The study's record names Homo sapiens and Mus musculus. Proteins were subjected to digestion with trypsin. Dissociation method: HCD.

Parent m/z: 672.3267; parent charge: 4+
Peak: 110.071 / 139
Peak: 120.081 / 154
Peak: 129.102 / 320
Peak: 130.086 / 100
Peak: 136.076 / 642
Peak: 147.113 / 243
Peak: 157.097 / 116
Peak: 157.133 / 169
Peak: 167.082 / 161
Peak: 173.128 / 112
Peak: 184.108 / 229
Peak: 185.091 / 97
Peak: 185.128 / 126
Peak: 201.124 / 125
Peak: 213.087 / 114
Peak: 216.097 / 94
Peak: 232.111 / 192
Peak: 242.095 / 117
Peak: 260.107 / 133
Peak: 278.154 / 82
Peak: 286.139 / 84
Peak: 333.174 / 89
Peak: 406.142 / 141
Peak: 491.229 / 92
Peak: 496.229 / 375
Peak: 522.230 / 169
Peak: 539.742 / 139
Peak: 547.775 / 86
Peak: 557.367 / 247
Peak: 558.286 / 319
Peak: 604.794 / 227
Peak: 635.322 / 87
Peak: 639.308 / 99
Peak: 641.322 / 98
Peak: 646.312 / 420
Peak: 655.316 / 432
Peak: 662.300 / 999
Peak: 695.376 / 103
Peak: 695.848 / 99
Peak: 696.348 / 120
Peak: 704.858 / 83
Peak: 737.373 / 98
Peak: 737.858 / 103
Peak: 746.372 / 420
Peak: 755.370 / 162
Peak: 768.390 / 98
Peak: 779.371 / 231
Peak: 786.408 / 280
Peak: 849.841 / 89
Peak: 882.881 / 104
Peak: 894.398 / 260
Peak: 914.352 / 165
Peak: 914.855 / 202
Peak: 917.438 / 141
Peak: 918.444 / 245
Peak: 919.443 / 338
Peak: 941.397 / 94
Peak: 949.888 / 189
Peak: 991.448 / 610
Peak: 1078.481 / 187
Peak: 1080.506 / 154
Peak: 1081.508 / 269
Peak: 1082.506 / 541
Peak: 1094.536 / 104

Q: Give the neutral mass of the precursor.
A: 2685.278 Da, found by subtracting 1.00728 from the m/z and multiplying the difference by 4.

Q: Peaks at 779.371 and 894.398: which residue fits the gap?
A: The match is aspartate (D): gap 115.027, residue mass 115.027.

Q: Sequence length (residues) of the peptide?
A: It contains 27 residues.

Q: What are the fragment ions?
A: 147.113 = y1 | 522.230 = y6 | 635.322 = y7 | 779.371 = y9 | 894.398 = y10 | 991.448 = y11 | 496.229 = y11++ | 1078.481 = y12 | 539.742 = y12++ | 1082.506 = y22++ | 216.097 = b2 | 491.229 = b9++ | 1094.536 = b10 | 547.775 = b10++ | 604.794 = b11++ | 655.316 = b12++ | 704.858 = b13++ | 755.370 = b14++ | 129.102 = y1-H2O | 130.086 = y1-NH3 | 646.312 = b12-H2O++ | 695.848 = b13-H2O++ | 746.372 = b14-H2O++ | 157.097 = internal SP-CO | 167.082 = internal SP-H2O | 173.128 = internal TV-CO | 185.091 = internal SP | 201.124 = internal TV | 213.087 = internal PD | 110.071 = immonium H | 136.076 = immonium Y | 696.348 = b13-H2O++ isotope

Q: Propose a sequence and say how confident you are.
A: TNHIGHTGYLNTVTVSPDGSLCASGGK
Probability: 99%